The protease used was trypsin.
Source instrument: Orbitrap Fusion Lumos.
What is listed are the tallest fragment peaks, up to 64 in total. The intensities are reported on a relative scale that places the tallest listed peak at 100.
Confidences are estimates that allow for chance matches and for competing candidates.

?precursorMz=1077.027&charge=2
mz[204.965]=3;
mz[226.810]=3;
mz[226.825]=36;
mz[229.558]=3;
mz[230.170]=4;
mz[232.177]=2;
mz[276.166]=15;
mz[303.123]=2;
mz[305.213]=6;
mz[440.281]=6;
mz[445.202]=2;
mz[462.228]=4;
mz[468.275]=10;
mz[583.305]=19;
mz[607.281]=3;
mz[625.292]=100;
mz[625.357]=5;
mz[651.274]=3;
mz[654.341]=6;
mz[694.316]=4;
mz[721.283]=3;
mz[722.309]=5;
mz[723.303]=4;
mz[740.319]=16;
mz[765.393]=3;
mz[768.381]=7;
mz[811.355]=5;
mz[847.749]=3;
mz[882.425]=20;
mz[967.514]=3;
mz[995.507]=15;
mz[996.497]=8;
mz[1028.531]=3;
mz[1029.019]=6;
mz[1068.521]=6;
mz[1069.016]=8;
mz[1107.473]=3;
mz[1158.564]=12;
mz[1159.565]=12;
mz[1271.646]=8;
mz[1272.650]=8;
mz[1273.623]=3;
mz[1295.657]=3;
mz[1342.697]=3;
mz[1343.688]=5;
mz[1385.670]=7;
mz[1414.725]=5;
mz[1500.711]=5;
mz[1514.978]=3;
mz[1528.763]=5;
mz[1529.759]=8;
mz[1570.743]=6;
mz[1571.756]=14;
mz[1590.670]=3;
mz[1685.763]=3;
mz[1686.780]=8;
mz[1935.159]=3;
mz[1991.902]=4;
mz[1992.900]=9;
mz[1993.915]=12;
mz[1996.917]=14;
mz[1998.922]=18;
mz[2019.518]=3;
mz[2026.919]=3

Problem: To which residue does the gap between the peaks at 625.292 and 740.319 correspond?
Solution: Subtraction gives 115.027, which matches the residue mass of asparagine (N) with deamidation (115.027).

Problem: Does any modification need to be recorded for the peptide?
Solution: Yes, namely a TMTpro tag on the N-terminus and deamidation on N11.

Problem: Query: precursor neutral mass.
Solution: 2152.039 Da, from (m/z − 1.00728) × 2.

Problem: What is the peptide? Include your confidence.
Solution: (tmtpro)-YDANNIYLAAN(deam)YGETR
Conf.: 0.99

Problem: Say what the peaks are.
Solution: y2 at 276.166, whole tag at 305.213, a1 at 440.281, y4-NH3 at 445.202, y4 at 462.228, b1 at 468.275, b2 at 583.305, y5-H2O at 607.281, y5 at 625.292, b3 at 654.341, y6-H2O at 722.309, y6-NH3 at 723.303, y6 at 740.319, b4 at 768.381, y7 at 811.355, b5 at 882.425, a6 at 967.514, b6 at 995.507, p-NH3(2+) at 1068.521, p-NH3(2+) isotope at 1069.016, b7 at 1158.564, b7 isotope at 1159.565, b8 at 1271.646, b8 isotope at 1272.650, b9 at 1342.697, y12 at 1385.670, b11 at 1528.763, b11 isotope at 1529.759, y14 at 1570.743, y15 at 1685.763

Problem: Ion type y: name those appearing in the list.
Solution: y2, y4, y5, y6, y7, y12, y14 and y15.

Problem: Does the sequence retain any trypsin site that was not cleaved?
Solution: None were missed.

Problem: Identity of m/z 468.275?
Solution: The ion b1 accounts for m/z 468.275: the first residue (Y), charge 1+.

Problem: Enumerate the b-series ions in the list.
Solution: b1, b2, b3, b4, b5, b6, b7, b8, b9 and b11.